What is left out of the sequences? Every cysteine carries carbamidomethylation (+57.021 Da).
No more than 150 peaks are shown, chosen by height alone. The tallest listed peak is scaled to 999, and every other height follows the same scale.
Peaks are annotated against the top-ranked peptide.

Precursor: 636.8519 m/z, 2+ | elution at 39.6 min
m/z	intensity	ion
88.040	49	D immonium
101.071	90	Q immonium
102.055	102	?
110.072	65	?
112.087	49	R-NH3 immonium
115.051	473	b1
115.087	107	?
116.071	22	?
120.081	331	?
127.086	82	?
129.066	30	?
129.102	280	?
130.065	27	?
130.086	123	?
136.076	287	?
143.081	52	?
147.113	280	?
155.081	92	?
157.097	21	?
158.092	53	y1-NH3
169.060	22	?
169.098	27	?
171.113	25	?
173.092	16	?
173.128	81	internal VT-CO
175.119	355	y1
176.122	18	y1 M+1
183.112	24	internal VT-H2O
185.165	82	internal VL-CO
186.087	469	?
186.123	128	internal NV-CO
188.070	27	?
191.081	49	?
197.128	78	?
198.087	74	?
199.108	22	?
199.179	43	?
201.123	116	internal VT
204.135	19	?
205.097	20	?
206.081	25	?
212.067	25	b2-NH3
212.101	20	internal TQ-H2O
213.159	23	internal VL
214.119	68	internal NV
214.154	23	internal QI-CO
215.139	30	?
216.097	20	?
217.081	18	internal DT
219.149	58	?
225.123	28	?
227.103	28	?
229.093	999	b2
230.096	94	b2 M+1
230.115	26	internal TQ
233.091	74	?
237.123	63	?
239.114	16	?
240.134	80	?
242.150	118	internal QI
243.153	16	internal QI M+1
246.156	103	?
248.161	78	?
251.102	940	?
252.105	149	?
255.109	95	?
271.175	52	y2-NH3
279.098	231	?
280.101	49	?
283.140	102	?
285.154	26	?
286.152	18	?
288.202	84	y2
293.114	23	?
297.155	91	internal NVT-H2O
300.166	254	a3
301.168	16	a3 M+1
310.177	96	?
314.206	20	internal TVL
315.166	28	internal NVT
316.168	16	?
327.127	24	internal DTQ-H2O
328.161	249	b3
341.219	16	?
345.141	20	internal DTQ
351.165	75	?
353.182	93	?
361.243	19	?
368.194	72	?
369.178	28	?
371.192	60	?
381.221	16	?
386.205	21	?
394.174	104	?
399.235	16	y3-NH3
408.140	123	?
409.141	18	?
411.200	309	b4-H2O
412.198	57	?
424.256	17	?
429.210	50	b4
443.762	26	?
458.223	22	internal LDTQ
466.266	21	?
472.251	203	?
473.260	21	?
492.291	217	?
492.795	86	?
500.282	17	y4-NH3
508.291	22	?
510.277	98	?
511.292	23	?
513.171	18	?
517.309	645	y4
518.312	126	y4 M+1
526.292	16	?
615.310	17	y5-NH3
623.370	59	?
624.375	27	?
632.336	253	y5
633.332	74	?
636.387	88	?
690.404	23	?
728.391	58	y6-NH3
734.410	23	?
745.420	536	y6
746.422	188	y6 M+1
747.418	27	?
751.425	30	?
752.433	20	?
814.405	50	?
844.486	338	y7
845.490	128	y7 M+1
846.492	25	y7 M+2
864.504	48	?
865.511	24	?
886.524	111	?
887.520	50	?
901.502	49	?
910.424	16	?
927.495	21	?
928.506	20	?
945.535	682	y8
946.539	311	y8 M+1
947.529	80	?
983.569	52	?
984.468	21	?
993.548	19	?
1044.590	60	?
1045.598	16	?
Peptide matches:
1. (carb)-ANVTVLDTQIR | 99%
PTMs: carbamylation on the N-terminus
Calculated mass: 1271.6834 Da
Error: +4.6 ppm
Share of listed intensity explained: 50%
Backbone bonds with an ion: 9 of 10
Species: Homo sapiens
Order taken from the database: T8-Q9

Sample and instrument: Sample origin: Homo sapiens. Experimental condition: material: lung tissue; clinical group: lung squamous cell carcinoma tumor; method: label-free LC-MS/MS, Q Exactive, basic reversed-phase fractionation; fraction: bRPLC fraction 12. The enzyme used for digestion was trypsin. Peptides were fragmented with HCD.